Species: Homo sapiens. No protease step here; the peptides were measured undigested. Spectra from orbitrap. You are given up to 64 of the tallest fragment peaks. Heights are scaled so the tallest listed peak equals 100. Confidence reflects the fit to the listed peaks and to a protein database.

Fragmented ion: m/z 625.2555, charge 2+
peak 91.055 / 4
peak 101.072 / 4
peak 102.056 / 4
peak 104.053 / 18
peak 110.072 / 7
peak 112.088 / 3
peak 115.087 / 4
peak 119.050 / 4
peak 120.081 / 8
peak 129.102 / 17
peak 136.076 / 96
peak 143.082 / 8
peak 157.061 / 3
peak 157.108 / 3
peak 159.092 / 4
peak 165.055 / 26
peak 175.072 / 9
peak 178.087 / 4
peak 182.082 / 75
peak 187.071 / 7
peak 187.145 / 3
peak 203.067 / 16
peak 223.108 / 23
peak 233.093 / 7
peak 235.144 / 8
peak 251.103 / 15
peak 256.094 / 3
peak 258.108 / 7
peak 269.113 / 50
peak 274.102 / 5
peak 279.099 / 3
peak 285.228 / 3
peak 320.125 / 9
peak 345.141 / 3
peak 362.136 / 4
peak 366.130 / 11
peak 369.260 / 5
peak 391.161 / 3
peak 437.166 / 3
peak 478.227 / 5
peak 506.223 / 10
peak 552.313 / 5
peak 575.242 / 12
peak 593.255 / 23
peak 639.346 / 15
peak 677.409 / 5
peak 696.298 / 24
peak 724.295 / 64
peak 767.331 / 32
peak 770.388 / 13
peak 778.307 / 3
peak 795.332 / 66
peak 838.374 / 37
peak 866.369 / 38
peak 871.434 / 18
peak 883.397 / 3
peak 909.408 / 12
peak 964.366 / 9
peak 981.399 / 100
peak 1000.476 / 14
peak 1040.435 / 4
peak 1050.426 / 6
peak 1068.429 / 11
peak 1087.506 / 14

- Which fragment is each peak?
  {"y1": 182.082, "y2": 269.113, "b4": 506.223, "b5": 593.255, "b6": 724.295, "b7": 795.332, "b8": 866.369, "b9": 981.399, "b10": 1068.429, "y2-18": 251.103, "y3-18": 366.130, "y4-18": 437.166, "b5-18": 575.242, "b7-17": 778.307, "b9-17": 964.366, "b10-18": 1050.426, "a4": 478.227, "a6": 696.298, "a8": 838.374, "a10": 1040.435, "internal AA-28": 115.087, "internal AA": 143.082, "internal DS-28": 175.072, "internal AD": 187.071, "internal DS": 203.067, "internal ADS-18": 256.094, "internal AAD": 258.108, "internal ADS": 274.102, "internal AADS": 345.141, "M immonium": 104.053, "R-17 immonium": 112.088, "Y immonium": 136.076}

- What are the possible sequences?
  {"RSMMSMAADSY": 0.99}

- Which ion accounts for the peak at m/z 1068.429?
  The ion at m/z 1068.429 is b10, corresponding to the first 10 residues (RSMMSMAADS), charge 1+.

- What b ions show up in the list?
  b4, b5, b6, b7, b8, b9 and b10.

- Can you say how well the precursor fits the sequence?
  +2.2 ppm, based on a calculated m/z of 625.2541.